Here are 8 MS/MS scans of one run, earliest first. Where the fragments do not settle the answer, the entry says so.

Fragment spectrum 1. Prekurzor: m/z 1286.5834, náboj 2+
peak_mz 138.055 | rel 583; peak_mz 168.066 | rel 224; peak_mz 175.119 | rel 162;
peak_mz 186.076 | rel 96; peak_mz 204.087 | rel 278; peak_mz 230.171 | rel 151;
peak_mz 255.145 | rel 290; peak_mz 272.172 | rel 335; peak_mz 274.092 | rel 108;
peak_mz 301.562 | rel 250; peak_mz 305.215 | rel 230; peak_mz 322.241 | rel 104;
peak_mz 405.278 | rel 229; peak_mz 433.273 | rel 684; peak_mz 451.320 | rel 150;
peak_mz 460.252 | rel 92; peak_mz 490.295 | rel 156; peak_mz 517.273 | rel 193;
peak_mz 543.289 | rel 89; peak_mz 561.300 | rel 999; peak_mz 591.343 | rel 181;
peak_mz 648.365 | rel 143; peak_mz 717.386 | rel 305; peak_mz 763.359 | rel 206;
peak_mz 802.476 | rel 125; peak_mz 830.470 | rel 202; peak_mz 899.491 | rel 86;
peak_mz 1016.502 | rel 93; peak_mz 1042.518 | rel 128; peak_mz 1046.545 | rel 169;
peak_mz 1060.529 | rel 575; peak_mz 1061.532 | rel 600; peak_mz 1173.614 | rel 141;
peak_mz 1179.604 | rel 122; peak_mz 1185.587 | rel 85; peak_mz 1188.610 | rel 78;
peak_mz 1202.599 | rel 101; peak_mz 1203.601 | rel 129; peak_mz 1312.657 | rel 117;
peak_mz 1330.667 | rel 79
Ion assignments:
| m/z | ion |
|---|---|
| 175.119 | y1 |
| 255.145 | y2-NH3 |
| 272.172 | y2 |
| 305.215 | whole tag |
| 405.278 | a1 |
| 433.273 | b1 |
| 460.252 | y4 |
| 490.295 | b2 |
| 543.289 | y5-H2O |
| 561.300 | y5 |
| 591.343 | b3 |
| 648.365 | b4 |
| 717.386 | b5-H3PO4 |
| 763.359 | y7 |
| 830.470 | b6-H3PO4 |
| 1042.518 | y10-H2O |
| 1046.545 | b8-H3PO4 |
| 1060.529 | y10 |
| 1061.532 | y10 iso1 |
| 1173.614 | y11 |
Top hit: [+304.2071]-QGTGS[+79.9663]LSESS[+79.9663]IPSISDTSTPR via the M+1 peak
Est. probability: 0.50
Could also be: [+304.2071]-QGTGSLS[+79.9663]ESS[+79.9663]IPSISDTSTPR via the M+1 peak (0.15); [+304.2071]-QGTGS[+79.9663]LSES[+79.9663]SIPSISDTSTPR via the M+1 peak (0.15); [+304.2071]-QGTGSLSES[+79.9663]S[+79.9663]IPSISDTSTPR via the M+1 peak (0.05)
Same sequence; the site is what is uncertain.
From protein: Voltage-dependent R-type calcium channel subunit alpha-1E (Cacna1e, Q61290)

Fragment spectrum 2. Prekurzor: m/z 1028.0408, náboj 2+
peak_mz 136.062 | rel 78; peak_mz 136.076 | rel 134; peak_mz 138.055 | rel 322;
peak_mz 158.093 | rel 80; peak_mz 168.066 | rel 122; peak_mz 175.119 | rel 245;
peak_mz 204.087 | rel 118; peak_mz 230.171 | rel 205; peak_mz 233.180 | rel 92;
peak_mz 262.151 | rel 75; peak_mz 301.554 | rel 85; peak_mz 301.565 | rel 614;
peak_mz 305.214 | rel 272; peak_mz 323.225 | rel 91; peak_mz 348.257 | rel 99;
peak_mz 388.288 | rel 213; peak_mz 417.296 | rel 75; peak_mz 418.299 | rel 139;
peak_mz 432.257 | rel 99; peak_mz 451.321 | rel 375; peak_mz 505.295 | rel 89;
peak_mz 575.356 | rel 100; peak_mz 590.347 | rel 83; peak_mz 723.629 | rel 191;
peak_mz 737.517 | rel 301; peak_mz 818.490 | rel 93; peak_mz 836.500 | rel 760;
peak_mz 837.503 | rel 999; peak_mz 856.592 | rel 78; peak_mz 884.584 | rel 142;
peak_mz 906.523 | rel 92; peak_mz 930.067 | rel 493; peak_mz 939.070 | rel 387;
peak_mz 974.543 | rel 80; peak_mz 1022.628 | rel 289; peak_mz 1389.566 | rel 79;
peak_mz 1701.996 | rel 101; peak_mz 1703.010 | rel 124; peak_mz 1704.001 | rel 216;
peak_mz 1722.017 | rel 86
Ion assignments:
| m/z | ion |
|---|---|
| 158.093 | y1-NH3 |
| 175.119 | y1 |
| 262.151 | y2 |
| 305.214 | whole tag |
| 432.257 | y4 |
| 575.356 | int. PPPLAV |
| 737.517 | b1 |
| 818.490 | y8-H2O |
| 836.500 | y8 |
| 837.503 | y8 iso1 |
| 856.592 | a2 |
| 884.584 | b2 |
Top hit: [+304.2071]-K[+304.2071]FS[+79.9663]S[+79.9663]PPPLAVSR via the M+1 peak
Est. probability: 0.99
Calculated mass: 2053.0660 Da
Bond coverage: 6 of 11
From protein: Ras-specific guanine nucleotide-releasing factor 2 (Rasgrf2, P70392)

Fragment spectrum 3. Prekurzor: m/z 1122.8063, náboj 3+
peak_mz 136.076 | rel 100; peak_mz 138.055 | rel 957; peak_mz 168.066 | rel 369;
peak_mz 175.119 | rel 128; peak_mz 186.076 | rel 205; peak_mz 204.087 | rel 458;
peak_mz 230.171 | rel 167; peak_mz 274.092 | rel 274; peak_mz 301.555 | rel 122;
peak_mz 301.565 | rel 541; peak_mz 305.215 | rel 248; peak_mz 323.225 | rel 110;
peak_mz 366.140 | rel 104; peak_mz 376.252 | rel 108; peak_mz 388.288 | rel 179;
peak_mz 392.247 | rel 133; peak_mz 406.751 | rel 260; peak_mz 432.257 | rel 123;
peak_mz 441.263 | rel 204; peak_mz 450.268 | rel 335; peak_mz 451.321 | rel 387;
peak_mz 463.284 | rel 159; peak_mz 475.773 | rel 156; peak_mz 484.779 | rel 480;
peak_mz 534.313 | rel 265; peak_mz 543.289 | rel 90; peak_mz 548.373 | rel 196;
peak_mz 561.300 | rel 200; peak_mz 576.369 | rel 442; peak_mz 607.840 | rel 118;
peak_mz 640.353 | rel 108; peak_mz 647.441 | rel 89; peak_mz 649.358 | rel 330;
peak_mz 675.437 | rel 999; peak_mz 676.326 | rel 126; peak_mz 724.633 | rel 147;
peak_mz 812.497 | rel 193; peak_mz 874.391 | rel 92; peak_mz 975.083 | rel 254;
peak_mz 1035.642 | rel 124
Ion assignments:
| m/z | ion |
|---|---|
| 136.076 | immonium Y |
| 175.119 | y1 |
| 305.215 | whole tag |
| 392.247 | b1 |
| 406.751 | b5²⁺ |
| 432.257 | y4 |
| 441.263 | b6-H2O²⁺ |
| 450.268 | b6²⁺ |
| 463.284 | b2 |
| 484.779 | b7-H3PO4²⁺ |
| 534.313 | b8-H3PO4²⁺ |
| 543.289 | y5-H2O |
| 548.373 | a3 |
| 561.300 | y5 |
| 576.369 | b3 |
| 647.441 | a4 |
| 649.358 | b10-H3PO4²⁺ |
| 675.437 | b4 |
| 676.326 | y6 |
| 812.497 | b5 |
| 874.391 | y8-H2O |
Top hit: [+304.2071]-SALVHSS[+79.9663]VETYT[+79.9663]PPDT[+79.9663]SSASEDEGSLR
Est. probability: 0.25
Could also be: [+304.2071]-SALVHS[+79.9663]SVETYT[+79.9663]PPDT[+79.9663]SSASEDEGSLR (0.25); [+304.2071]-SALVHSS[+79.9663]VETY[+79.9663]T[+79.9663]PPDTSSASEDEGSLR (0.10); [+304.2071]-SALVHS[+79.9663]SVETY[+79.9663]T[+79.9663]PPDTSSASEDEGSLR (0.10)
Same sequence; the site is what is uncertain.

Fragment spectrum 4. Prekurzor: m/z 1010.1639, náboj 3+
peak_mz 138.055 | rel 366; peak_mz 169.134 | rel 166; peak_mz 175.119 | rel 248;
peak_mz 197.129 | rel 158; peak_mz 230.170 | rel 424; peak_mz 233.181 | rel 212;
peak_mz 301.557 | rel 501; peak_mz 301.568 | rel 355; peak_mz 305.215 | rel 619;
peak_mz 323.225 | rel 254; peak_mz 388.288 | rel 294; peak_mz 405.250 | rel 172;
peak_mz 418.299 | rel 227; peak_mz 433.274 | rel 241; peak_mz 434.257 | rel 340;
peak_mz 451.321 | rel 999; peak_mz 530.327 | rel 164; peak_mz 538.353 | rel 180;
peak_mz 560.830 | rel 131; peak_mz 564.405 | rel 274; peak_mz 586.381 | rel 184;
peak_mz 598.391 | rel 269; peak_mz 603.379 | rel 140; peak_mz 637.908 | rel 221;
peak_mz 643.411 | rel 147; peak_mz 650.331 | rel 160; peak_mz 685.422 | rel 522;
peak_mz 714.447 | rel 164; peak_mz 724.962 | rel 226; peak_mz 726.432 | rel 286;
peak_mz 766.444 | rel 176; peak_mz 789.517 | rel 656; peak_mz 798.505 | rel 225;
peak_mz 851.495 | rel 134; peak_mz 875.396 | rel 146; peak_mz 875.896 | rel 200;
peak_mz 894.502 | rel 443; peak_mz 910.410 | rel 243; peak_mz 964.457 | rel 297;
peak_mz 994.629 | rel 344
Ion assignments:
| m/z | ion |
|---|---|
| 305.215 | whole tag |
| 434.257 | b1 |
| 451.321 | y1 |
| 598.391 | y2 |
| 650.331 | b3 |
| 685.422 | y3 |
| 798.505 | y4 |
| 875.396 | b14-H3PO4²⁺ |
| 875.896 | b14-H3PO4²⁺ iso1 |
| 964.457 | b6 |
| 994.629 | y6 |
Top hit: [+304.2071]-ESEAQDS[+79.9663]VSRGSDDSVPVISFK[+304.2071] via the M+1 peak
Est. probability: 0.50
Could also be: [+304.2071]-ESEAQDSVS[+79.9663]RGSDDSVPVISFK[+304.2071] via the M+1 peak (0.20); [+304.2071]-ESEAQDSVSRGS[+79.9663]DDSVPVISFK[+304.2071] via the M+1 peak (0.15)
Same sequence; the site is what is uncertain.
From protein: Ribosomal protein S6 kinase delta-1 (Rps6kc1, Q8BLK9)

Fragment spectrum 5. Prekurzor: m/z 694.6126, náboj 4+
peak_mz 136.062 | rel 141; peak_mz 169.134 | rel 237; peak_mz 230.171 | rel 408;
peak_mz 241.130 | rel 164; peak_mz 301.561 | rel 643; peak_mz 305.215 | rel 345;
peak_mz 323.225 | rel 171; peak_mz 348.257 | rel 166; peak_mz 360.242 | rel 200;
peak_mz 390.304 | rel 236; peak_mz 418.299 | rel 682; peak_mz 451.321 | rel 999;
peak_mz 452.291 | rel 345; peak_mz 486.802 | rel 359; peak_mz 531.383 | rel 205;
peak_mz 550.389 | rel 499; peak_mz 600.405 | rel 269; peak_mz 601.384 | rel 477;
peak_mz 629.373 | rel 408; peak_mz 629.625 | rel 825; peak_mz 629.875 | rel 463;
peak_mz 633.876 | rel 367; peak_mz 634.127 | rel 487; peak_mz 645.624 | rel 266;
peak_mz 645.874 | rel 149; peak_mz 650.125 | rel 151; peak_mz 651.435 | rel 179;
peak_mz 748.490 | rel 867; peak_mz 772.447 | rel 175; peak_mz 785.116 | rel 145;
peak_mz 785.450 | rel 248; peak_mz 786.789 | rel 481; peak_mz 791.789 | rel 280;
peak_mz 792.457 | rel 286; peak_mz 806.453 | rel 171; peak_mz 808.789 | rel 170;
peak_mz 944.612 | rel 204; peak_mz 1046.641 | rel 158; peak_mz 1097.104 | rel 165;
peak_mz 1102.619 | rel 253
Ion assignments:
| m/z | ion |
|---|---|
| 305.215 | whole tag |
| 390.304 | a1 |
| 418.299 | b1 |
| 451.321 | y1 |
| 452.291 | b5-H3PO4²⁺ |
| 531.383 | b2 |
| 550.389 | y2 |
| 600.405 | b3-H3PO4 |
| 601.384 | y8²⁺ |
| 651.435 | y3 |
| 748.490 | y4 |
| 944.612 | y6 |
Top hit: [+304.2071]-LLS[+79.9663]FRS[+79.9663]M[+15.9949]EETRPVPTVK[+304.2071] via the M+1 peak
Est. probability: 0.80
Could also be: [+304.2071]-LLS[+79.9663]FRSM[+15.9949]EET[+79.9663]RPVPTVK[+304.2071] via the M+1 peak (0.20)
Same sequence; the site is what is uncertain.
From protein: Zinc finger ZZ-type and EF-hand domain-containing protein 1 (Zzef1, Q5SSH7)

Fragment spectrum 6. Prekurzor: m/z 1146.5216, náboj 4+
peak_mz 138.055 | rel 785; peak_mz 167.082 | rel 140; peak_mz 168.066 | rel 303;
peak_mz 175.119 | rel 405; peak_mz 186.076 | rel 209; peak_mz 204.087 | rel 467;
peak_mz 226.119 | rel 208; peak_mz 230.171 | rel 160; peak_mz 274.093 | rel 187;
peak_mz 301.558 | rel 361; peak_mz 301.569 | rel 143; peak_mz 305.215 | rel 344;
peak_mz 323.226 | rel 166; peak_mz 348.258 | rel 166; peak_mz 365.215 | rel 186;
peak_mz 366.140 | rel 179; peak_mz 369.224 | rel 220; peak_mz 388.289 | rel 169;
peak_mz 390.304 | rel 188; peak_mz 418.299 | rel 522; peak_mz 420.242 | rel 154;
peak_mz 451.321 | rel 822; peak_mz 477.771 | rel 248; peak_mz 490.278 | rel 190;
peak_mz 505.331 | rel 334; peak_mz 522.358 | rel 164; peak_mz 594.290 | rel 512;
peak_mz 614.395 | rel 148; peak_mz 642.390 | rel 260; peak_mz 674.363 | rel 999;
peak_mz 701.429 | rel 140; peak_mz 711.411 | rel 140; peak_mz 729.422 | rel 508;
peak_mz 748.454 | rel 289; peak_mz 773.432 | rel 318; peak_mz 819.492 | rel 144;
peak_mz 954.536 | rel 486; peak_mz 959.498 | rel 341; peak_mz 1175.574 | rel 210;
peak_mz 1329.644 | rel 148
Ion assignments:
| m/z | ion |
|---|---|
| 175.119 | y1 |
| 226.119 | int. PQ |
| 305.215 | whole tag |
| 365.215 | b4²⁺ |
| 390.304 | a1 |
| 418.299 | b1 |
| 477.771 | b6²⁺ |
| 490.278 | y4 |
| 505.331 | b2 |
| 594.290 | int. PPNLGD |
| 614.395 | a3 |
| 642.390 | b3 |
| 674.363 | y6 |
| 701.429 | a4 |
| 711.411 | b4-H2O |
| 729.422 | b4 |
| 773.432 | y7 |
| 954.536 | b6 |
| 959.498 | y9 |
| 1175.574 | y11 |
| 1329.644 | y13-CH4SO |
Top hit: [+304.2071]-LSHSPQPPNLGDPVEHLS[+79.9663]ETSGDS[+79.9663]LEAM[+15.9949]SEGEVPSPFAR via the M+2 peak
Est. probability: 0.20
Could also be: [+304.2071]-LSHSPQPPNLGDPVEHLS[+79.9663]ETS[+79.9663]GDSLEAM[+15.9949]SEGEVPSPFAR via the M+2 peak (0.15); [+304.2071]-LSHSPQPPNLGDPVEHLSETS[+79.9663]GDS[+79.9663]LEAM[+15.9949]SEGEVPSPFAR via the M+2 peak (0.15); [+304.2071]-LSHSPQPPNLGDPVEHLS[+79.9663]ET[+79.9663]SGDSLEAM[+15.9949]SEGEVPSPFAR via the M+2 peak (0.10)
Same sequence; the site is what is uncertain.

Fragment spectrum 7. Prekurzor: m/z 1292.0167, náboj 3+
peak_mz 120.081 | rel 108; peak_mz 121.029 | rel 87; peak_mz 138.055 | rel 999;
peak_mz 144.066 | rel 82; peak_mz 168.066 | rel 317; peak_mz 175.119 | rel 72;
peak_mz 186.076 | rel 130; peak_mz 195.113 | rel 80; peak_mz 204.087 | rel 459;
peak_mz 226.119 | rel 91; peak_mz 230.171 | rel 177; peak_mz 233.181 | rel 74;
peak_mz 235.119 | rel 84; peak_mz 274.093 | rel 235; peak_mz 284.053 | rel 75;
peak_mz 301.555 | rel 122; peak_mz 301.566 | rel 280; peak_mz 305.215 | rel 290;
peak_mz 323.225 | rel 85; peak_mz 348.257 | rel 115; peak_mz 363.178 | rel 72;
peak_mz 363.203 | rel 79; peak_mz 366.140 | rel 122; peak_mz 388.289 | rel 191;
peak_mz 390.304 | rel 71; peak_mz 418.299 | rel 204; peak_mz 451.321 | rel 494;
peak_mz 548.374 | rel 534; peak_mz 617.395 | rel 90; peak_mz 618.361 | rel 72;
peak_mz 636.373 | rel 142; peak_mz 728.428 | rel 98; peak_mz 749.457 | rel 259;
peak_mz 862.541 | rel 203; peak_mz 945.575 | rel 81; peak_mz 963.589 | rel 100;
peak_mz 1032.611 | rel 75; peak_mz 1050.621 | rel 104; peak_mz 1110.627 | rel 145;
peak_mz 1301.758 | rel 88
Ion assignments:
| m/z | ion |
|---|---|
| 305.215 | whole tag |
| 363.178 | int. PHQ |
| 363.203 | int. PPPA |
| 390.304 | a1 |
| 418.299 | b1 |
| 451.321 | y1 |
| 548.374 | y2 |
| 617.395 | y3-H3PO4 |
| 618.361 | b3-H2O |
| 636.373 | b3 |
| 749.457 | b4 |
| 862.541 | b5 |
| 945.575 | b6-H2O |
| 963.589 | b6 |
| 1032.611 | b7-H2O |
| 1050.621 | b7 |
| 1110.627 | y8-H3PO4 |
Top hit: [+304.2071]-LMSLLTSPHQPPPPPPASASPSAVPNGPQS[+79.9663]PK[+304.2071] via the M+1 peak
Est. probability: 0.90
Calculated mass: 3872.0193 Da
Bond coverage: 8 of 31
From protein: Formin-binding protein 1 (Fnbp1, Q80TY0)

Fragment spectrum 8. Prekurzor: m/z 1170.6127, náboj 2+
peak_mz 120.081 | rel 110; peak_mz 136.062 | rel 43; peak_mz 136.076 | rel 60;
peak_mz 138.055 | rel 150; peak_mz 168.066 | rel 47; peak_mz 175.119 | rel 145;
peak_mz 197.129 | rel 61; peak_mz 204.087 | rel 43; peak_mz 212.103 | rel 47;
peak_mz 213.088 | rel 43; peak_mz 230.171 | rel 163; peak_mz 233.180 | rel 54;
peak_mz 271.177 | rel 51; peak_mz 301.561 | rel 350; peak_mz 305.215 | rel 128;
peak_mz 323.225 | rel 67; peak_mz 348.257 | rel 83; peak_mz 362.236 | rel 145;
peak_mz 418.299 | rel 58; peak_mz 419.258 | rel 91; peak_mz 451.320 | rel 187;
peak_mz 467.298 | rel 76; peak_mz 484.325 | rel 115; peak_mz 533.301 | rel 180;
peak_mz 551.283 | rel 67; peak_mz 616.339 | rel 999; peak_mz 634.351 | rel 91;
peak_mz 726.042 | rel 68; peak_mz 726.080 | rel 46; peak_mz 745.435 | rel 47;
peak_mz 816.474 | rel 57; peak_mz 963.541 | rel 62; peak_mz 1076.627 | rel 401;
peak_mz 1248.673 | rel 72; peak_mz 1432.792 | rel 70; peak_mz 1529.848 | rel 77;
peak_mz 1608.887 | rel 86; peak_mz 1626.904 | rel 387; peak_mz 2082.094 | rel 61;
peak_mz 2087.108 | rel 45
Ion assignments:
| m/z | ion |
|---|---|
| 120.081 | immonium F |
| 175.119 | y1 |
| 197.129 | int. PV |
| 271.177 | y2-NH3 |
| 305.215 | whole tag |
| 362.236 | b1 |
| 419.258 | b2 |
| 467.298 | y4-NH3 |
| 484.325 | y4 |
| 533.301 | b3 |
| 551.283 | int. PPALGD |
| 616.339 | b4-H3PO4 |
| 745.435 | y7 |
| 816.474 | y8 |
| 963.541 | y9 |
| 1076.627 | y10 |
| 1248.673 | y12 |
| 1432.792 | y14 |
| 1529.848 | y15 |
| 1608.887 | y16-H2O |
| 1626.904 | y16 |
Top hit: [+304.2071]-GGNT[+79.9663]PPALGDLFAGGFPVLR
Est. probability: 0.99
Calculated mass: 2339.2000 Da
Bond coverage: 13 of 19
From protein: WAS/WASL-interacting protein family member 3 (Wipf3, P0C7L0)

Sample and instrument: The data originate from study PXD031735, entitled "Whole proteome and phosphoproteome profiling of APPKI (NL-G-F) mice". Sample species: Mus musculus. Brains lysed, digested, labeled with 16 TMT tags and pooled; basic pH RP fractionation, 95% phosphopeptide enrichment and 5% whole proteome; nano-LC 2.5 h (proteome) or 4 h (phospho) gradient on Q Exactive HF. The sample: material: brain. Protease: trypsin. The instrument was Q Exactive HF, and the fragmentation method was HCD.